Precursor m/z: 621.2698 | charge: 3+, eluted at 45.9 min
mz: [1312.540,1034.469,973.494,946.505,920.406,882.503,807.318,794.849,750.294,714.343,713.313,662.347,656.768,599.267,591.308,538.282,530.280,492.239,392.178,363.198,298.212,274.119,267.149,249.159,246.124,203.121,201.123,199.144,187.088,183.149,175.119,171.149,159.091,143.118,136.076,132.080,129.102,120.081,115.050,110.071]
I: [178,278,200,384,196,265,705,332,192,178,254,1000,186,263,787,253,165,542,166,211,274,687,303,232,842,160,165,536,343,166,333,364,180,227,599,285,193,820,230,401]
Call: SWYLDYNIGHYC[Carbamidomethyl]DR (99%)
Elemental formula: C84H112N22O25S | Explained intensity: 38% | Observed mass: 1860.788 Da | Stretches of unproven order: S1-W2, Y6-N7, H10-D13
Annotation: a2 (246.12), y6 (807.32), b2 (274.12), imm(Y) (136.08), imm(H) (110.07), y1 (175.12), y12++ (794.85), y9++ (599.27), y11++ (713.31), y7 (920.41), y5 (750.29), y10++ (656.77), imm(W) (159.09), y10 (1312.54)
Probable second peptide in the scan: VVVVGIGNSGSDIAVETSR, charge 3, m/z 620.33; its peaks: b2 (199.14), b3 (298.21), y3 (363.20), y4 (492.24), y5 (591.31), y6 (662.35), b10 (882.50)

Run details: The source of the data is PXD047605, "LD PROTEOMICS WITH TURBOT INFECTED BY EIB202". The biological source of the sample is Scophthalmus maximus. Recorded for this sample: material: liver lipid droplets; time: 48 hours post-injection; treatment: PBS injection (control). The sample was digested using trypsin. Spectra from Q Exactive HF, fragmentation method HCD.